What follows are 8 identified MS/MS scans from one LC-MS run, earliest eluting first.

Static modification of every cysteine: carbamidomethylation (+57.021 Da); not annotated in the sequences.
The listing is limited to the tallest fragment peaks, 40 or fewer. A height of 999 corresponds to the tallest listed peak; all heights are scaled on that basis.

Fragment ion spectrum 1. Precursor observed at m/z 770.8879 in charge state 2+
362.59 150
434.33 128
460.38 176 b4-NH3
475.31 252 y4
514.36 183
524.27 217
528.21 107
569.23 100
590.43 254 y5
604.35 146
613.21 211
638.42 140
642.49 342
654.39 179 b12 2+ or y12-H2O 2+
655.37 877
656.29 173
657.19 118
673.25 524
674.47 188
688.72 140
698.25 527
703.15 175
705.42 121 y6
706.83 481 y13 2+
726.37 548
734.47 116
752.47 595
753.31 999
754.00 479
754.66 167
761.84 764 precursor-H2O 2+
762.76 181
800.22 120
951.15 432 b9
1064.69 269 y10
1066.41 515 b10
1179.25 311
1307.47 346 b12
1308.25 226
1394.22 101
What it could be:
#1 KSNFSNSADDIKSK [99%]
PTMs: none

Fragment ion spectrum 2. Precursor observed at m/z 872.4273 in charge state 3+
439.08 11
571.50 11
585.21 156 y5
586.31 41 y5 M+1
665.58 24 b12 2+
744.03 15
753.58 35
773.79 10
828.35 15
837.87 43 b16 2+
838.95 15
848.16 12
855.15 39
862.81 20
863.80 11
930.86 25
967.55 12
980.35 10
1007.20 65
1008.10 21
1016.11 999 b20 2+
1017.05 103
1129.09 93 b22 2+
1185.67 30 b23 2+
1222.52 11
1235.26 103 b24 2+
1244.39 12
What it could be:
#1 LGADESEEEGRRGSLSNAGDPEIVK [90%]
PTMs: none

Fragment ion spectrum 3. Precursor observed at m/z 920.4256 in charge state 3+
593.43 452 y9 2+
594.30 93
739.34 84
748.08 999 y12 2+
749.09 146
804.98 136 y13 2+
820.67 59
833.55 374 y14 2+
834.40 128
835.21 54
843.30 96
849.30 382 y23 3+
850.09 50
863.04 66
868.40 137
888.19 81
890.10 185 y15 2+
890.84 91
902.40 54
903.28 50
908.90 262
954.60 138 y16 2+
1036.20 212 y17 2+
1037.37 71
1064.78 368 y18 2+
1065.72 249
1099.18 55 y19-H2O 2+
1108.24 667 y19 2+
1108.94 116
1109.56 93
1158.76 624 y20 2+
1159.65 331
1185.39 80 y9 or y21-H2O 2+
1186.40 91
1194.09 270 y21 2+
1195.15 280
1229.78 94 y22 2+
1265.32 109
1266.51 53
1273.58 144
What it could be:
#1 VDSAATSGYEIGNPPDYRGQSCMKR [99%]
PTMs: only the fixed ones

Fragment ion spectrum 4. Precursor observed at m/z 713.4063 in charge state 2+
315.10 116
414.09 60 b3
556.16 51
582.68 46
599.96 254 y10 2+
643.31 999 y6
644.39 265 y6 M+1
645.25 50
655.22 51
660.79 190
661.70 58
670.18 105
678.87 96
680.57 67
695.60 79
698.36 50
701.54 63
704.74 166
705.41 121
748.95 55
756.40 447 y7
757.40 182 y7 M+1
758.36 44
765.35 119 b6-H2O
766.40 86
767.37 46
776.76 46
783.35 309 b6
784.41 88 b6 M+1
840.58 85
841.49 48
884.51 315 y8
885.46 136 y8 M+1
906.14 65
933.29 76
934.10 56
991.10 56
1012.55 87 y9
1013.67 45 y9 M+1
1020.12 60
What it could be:
#1 LNWQKLPSNVAR [90%]
PTMs: none

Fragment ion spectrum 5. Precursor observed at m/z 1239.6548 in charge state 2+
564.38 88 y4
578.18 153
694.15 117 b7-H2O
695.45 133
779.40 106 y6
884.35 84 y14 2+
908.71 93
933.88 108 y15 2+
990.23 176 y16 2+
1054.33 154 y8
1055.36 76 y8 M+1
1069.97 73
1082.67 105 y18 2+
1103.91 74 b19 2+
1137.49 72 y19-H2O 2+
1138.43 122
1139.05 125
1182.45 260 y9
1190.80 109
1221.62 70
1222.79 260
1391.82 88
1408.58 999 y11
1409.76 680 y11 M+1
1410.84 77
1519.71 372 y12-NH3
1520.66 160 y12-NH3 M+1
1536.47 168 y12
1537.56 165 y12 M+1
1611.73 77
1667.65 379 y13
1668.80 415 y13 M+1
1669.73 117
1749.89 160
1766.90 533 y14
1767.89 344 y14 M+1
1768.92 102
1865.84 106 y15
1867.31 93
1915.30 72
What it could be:
#1 VSQGQLVVMQPEKFQSKYEPR [99%]
PTMs: none

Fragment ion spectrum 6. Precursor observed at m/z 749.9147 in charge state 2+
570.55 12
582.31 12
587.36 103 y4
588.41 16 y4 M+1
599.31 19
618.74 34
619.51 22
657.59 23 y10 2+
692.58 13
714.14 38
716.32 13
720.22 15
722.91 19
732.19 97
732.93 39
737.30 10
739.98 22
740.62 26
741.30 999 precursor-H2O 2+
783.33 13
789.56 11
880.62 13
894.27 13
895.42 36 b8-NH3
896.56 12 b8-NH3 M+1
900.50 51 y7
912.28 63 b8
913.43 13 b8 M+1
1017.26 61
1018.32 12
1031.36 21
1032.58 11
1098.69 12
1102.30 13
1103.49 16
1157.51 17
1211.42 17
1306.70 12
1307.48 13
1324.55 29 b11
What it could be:
#1 QGRQEALEWLIR [99%]
PTMs: none

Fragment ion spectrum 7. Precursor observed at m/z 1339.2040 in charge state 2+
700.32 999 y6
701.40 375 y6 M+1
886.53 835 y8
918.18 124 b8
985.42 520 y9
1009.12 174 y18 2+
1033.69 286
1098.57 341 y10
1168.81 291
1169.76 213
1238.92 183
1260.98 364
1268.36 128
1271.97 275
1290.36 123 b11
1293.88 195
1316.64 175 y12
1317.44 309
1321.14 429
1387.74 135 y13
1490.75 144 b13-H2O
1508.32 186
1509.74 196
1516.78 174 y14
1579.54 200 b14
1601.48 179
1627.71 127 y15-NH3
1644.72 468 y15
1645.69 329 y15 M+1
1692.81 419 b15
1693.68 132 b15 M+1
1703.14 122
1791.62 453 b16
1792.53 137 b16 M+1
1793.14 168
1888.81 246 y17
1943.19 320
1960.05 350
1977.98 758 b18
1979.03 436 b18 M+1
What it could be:
#1 IGTCQTKEDKEAFAIVSVPLSEVR [99%]
PTMs: only the fixed ones

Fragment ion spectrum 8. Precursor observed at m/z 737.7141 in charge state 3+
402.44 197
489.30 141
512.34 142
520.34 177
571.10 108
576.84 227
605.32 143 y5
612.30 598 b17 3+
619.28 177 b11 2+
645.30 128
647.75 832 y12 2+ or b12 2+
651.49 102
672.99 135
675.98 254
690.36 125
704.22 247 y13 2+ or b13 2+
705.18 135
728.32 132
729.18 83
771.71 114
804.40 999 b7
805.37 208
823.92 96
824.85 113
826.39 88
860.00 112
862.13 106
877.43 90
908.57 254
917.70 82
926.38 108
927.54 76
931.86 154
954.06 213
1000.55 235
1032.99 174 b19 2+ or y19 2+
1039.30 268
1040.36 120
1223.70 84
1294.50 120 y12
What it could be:
#1 M[+15.9949]ATTKRVLYVGGLAEEVDDK [85%]
PTMs: oxidation on M1

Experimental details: The sample derives from Homo sapiens. Sample details: material: cultured cells; health: colorectal cancer; mixed cell lines: SW480 (non-metastatic) and SW620 (metastatic). The peptides come from proteins digested with trypsin. Instrument for these spectra: LTQ Orbitrap Velos. The fragment scans are low resolution (about ±0.5 m/z).